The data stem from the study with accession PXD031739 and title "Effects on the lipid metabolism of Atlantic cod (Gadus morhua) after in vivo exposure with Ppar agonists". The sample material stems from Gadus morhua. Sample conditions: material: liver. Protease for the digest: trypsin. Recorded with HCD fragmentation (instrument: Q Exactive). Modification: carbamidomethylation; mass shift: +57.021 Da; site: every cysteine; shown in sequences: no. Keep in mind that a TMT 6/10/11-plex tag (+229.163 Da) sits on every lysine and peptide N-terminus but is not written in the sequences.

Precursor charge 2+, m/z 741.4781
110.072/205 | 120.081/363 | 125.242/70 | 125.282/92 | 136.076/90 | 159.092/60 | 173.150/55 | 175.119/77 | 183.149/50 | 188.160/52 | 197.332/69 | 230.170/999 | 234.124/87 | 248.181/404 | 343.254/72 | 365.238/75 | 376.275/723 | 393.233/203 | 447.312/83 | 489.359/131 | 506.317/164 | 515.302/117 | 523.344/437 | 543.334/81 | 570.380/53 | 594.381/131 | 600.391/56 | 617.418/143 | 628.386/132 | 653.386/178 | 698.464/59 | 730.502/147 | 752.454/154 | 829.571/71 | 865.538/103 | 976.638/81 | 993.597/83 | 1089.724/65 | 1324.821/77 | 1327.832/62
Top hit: YLFVLQLK, confident
Mods: only the fixed ones
Molecular formula: C68[13C]8H122N12[15N]2O15
Explained intensity: 60%
Cleavages seen: 7 of 7
Source protein: Band 4.1-like protein 5 (EPB41L5, A0A8C5C4D6)
Species: Gadus morhua
Neutral mass: 1480.942 Da
Peaks accounted for: [(120.081, "imm(F)"), (136.076, "imm(Y)"), (230.170, "tag ion"), (365.238, "a1"), (376.275, "y1"), (393.233, "b1"), (489.359, "y2"), (506.317, "b2"), (600.391, "y3-17"), (617.418, "y3"), (653.386, "b3"), (730.502, "y4"), (752.454, "b4"), (829.571, "y5"), (865.538, "b5"), (976.638, "y6"), (993.597, "b6"), (1089.724, "y7")]